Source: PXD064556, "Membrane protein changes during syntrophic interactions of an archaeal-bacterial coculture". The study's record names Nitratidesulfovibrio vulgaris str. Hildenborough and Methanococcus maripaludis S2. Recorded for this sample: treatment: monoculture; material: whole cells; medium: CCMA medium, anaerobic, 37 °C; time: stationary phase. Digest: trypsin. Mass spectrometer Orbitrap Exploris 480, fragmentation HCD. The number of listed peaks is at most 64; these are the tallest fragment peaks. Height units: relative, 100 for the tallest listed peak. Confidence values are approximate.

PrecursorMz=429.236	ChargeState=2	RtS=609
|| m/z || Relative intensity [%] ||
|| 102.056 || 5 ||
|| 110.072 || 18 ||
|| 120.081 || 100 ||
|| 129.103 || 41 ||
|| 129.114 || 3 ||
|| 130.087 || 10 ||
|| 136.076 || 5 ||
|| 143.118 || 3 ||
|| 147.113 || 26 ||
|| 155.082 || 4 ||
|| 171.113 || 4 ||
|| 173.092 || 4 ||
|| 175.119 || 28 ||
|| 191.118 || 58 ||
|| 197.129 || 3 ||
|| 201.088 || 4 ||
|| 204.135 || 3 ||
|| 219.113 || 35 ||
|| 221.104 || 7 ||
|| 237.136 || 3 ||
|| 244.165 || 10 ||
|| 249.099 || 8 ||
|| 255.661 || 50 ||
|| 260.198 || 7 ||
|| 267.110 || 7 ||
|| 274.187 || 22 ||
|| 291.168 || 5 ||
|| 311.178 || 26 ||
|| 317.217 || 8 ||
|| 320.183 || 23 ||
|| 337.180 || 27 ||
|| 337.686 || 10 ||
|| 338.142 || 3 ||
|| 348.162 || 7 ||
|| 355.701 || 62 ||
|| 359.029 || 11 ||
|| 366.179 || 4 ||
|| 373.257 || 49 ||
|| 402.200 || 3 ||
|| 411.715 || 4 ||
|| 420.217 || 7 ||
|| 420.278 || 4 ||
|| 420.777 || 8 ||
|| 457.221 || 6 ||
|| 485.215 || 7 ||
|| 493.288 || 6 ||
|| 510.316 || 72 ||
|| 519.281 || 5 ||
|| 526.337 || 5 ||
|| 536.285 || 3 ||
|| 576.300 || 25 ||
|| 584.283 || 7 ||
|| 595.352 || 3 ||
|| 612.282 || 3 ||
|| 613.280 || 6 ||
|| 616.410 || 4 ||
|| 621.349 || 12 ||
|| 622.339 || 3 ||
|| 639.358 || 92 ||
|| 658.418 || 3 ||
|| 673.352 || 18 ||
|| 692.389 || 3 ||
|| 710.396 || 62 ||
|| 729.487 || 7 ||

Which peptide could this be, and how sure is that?
FAEHVVR (very high)

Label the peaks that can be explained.
175.12 -> y1, 274.19 -> y2, 373.26 -> y3, 510.32 -> y4, 255.66 -> y4^2, 639.36 -> y5, 320.18 -> y5^2, 710.40 -> y6, 355.70 -> y6^2, 219.11 -> b2, 485.22 -> b4, 584.28 -> b5, 493.29 -> y4-NH3, 621.35 -> y5-H2O, 311.18 -> y5-H2O^2, 692.39 -> y6-H2O, 191.12 -> a2, 457.22 -> a4, 173.09 -> internal AE-CO, 201.09 -> internal AE, 237.14 -> internal HV, 249.10 -> internal EH-H2O, 267.11 -> internal EH, 366.18 -> internal EHV, 102.06 -> immonium E, 110.07 -> immonium H, 120.08 -> immonium F, 129.11 -> immonium R

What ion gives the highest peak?
The identity of the m/z 120.081 peak is immonium F: the immonium ion of phenylalanine.